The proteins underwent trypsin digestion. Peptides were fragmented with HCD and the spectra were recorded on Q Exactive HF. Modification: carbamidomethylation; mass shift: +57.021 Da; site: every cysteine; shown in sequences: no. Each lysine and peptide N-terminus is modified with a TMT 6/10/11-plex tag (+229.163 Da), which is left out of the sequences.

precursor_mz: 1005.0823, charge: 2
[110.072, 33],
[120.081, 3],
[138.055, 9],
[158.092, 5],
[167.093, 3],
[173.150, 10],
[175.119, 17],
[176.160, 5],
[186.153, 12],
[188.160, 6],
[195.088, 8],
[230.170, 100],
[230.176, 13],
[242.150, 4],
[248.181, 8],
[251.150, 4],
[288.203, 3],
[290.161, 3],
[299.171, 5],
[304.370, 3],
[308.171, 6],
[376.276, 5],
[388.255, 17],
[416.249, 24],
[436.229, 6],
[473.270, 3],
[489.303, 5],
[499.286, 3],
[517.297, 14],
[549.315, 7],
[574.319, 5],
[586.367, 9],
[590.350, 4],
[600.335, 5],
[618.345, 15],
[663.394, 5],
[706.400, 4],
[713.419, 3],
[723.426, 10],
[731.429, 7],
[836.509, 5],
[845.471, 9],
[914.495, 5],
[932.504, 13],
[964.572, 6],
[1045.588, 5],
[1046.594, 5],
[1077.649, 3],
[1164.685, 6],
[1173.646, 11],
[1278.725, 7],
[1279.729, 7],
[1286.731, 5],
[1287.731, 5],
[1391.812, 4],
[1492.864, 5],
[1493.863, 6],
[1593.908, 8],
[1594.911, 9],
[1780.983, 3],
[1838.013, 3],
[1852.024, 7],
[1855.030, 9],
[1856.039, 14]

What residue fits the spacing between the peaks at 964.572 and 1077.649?
Taking the difference yields 113.077, in agreement with leucine or isoleucine (L/I), residue mass 113.084.

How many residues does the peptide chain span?
It contains 15 residues.

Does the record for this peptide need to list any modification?
None.

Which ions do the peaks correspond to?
{"175.119": "y1", "288.203": "y2", "586.367": "y5", "723.426": "y6", "836.509": "y7", "964.572": "y8", "1077.649": "y9", "1164.685": "y10", "1278.725": "y11", "1391.812": "y12", "1492.864": "y13", "416.249": "b1", "517.297": "b2", "618.345": "b3", "731.429": "b4", "845.471": "b5", "932.504": "b6", "1045.588": "b7", "1173.646": "b8", "1286.731": "b9", "1593.908": "b12", "158.092": "y1-NH3", "706.400": "y6-NH3", "499.286": "b2-H2O", "600.335": "b3-H2O", "713.419": "b4-H2O", "914.495": "b6-H2O", "388.255": "a1", "489.303": "a2", "590.350": "a3", "167.093": "int HG-CO", "195.088": "int HG", "242.150": "int LQ", "251.150": "int LH", "299.171": "int GLQ", "308.171": "int LHG", "436.229": "int QLHG", "110.072": "imm(H)", "230.170": "whole tag", "1046.594": "b7 isotope", "1279.729": "y11 isotope", "1287.731": "b9 isotope", "1493.863": "y13 isotope", "1594.911": "b12 isotope"}

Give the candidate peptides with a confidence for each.
WTTLNSLQLHGLQLR (prob. 0.99)

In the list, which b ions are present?
b1, b2, b3, b4, b5, b6, b7, b8, b9 and b12.

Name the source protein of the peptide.
RNA cytosine C(5)-methyltransferase NSUN2 (NSUN2, Q08J23), residues 287 to 301.

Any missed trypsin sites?
It has none.